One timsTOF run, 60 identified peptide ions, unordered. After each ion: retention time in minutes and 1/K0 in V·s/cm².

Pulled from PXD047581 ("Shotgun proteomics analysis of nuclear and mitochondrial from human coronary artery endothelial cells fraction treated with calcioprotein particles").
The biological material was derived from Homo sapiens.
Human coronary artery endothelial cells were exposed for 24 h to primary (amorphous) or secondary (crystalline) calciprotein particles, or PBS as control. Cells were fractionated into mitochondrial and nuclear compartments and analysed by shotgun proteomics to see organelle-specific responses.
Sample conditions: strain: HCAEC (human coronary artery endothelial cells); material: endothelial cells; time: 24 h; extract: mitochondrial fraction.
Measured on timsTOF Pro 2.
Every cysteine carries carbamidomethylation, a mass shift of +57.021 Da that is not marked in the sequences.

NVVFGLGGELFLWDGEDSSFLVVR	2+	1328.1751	53.7	1.324
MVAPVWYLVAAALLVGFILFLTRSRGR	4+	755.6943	54.8	1.029
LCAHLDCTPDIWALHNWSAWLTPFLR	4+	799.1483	52.6	1.018
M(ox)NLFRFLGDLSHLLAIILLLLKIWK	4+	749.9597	54.7	0.977
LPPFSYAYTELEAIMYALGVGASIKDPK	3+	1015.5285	54.5	1.230
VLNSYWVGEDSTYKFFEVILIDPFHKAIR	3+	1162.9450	51.8	1.310
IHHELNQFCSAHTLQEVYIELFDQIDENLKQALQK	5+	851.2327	52.3	1.028
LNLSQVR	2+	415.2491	15.5	0.758
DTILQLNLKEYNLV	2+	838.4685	48.8	1.097
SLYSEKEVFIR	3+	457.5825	23.5	0.772
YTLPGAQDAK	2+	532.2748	8.2	0.844
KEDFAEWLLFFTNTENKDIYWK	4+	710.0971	51.4	0.931
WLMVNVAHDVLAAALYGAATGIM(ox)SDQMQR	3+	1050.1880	53.0	1.267
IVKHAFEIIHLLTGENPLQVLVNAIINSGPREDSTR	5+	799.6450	53.3	0.990
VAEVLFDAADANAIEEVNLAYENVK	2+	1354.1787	50.1	1.369
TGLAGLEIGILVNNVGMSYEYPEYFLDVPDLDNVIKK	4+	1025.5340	53.6	1.197
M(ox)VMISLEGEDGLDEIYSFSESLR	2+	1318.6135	51.6	1.343
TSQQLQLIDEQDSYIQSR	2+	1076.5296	32.5	1.181
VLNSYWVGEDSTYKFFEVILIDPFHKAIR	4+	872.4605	51.8	1.047
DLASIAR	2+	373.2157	16.9	0.736
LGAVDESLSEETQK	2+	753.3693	19.4	1.015
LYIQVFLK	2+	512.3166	41.1	0.853
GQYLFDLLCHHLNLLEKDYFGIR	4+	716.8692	51.0	0.955
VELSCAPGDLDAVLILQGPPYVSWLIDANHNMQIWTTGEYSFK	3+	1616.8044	54.1	1.340
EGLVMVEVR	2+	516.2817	28.2	0.855
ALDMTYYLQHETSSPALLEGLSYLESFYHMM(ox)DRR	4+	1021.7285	52.4	1.157
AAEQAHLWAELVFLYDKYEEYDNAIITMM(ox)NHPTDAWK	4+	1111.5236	52.0	1.231
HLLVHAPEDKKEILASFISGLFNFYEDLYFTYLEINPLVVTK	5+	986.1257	54.6	1.157
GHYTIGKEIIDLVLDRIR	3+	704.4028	46.9	0.955
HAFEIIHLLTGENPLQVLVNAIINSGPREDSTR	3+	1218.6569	54.2	1.221
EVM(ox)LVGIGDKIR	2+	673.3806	26.3	0.999
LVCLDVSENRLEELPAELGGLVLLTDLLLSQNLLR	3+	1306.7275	54.6	1.475
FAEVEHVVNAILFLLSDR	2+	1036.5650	54.3	1.242
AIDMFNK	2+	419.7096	18.6	0.757
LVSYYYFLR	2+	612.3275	40.1	0.920
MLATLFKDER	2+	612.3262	23.7	0.962
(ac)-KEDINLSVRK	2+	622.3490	32.1	0.924
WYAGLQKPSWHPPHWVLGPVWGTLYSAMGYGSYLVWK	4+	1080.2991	52.3	1.075
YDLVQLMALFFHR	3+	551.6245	53.6	0.845
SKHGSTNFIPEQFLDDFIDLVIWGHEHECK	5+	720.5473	52.4	0.938
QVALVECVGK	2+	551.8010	20.0	0.865
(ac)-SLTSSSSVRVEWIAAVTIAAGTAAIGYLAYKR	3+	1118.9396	54.5	1.349
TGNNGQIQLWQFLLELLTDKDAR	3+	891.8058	54.1	1.078
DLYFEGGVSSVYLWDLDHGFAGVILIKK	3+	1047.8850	51.7	1.271
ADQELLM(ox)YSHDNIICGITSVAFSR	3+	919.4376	46.9	0.979
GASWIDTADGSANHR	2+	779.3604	16.0	1.042
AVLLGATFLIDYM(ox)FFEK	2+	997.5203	52.8	1.264
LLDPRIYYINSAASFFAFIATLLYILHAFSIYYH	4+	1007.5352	54.8	1.177
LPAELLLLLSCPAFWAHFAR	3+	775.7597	54.1	1.005
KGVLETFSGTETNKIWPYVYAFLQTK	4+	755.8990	50.6	1.003
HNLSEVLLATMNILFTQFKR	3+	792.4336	54.3	1.049
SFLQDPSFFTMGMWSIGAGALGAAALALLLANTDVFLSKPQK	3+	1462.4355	54.7	1.526
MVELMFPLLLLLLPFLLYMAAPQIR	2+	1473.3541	54.9	1.486
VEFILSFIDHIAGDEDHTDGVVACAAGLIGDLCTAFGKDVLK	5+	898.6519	54.2	1.127
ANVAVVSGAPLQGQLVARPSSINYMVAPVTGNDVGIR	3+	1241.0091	44.6	1.184
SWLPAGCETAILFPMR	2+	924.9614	48.8	1.105
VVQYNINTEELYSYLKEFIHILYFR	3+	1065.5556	54.1	1.117
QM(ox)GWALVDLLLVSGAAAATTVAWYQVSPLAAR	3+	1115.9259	54.6	1.328
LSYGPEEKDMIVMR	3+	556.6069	27.0	0.827
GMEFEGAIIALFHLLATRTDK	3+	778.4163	53.4	1.026